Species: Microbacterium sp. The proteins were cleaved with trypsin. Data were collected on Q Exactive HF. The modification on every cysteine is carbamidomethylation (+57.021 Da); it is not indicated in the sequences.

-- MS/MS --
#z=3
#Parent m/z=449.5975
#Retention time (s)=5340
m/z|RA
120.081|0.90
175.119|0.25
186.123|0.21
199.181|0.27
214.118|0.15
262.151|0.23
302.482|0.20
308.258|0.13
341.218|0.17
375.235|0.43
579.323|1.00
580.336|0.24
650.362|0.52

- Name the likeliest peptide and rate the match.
  IINVASVAGFISR
Probability correct: 99%

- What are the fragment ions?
  y5 at 579.32 | immonium F at 120.08 | y6 at 650.36 | y3 at 375.24 | a2 at 199.18 | y1 at 175.12 | y2 at 262.15 | int. NV-CO at 186.12 | b3 at 341.22 | int. NV at 214.12